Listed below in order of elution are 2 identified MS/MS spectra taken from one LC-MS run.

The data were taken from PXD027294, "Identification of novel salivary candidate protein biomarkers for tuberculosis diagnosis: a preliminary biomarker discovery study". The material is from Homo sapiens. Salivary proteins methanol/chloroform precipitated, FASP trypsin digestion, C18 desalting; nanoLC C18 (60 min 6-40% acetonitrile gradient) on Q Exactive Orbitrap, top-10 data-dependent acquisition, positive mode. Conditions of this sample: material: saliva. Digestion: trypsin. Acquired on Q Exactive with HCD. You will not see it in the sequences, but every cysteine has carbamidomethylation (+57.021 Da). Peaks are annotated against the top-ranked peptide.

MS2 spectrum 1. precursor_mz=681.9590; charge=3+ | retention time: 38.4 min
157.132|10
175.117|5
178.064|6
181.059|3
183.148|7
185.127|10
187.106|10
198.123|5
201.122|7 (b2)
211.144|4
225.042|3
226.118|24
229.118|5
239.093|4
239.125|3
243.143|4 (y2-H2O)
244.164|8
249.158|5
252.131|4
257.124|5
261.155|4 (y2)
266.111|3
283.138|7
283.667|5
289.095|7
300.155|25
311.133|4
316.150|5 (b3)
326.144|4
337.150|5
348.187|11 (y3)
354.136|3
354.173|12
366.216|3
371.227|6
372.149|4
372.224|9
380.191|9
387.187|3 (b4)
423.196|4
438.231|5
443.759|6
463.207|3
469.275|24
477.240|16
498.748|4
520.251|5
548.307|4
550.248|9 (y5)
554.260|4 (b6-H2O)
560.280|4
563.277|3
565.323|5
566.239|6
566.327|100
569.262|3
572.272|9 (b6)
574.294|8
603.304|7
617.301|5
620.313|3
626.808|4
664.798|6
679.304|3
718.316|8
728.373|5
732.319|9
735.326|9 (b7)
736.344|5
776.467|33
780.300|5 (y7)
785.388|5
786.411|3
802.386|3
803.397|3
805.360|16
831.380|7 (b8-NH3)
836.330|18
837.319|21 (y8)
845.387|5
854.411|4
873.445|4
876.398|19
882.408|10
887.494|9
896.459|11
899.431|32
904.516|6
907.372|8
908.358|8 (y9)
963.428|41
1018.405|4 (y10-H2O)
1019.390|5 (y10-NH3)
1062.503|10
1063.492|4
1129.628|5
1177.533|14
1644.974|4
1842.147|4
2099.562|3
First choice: LSDAGQYLCQAGDDSN[Deamidated]SNK (90%)
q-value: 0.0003

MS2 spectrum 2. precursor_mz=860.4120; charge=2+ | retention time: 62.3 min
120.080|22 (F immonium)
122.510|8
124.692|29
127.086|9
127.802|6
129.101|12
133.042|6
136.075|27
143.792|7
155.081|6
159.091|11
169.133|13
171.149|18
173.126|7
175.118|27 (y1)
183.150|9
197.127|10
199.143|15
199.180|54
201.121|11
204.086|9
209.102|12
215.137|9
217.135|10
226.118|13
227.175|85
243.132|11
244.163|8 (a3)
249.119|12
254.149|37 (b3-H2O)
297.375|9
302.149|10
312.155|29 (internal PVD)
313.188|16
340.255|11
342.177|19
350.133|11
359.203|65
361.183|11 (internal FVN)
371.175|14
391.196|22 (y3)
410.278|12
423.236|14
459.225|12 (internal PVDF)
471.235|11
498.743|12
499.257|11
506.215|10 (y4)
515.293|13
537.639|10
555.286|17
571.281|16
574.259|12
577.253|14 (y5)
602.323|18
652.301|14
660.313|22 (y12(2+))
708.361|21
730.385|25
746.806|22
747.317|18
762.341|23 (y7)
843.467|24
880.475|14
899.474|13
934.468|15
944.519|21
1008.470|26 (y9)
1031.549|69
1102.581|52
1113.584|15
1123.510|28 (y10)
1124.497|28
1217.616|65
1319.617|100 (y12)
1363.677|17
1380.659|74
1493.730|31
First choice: ASLEPVDFVNAADESR (99%)
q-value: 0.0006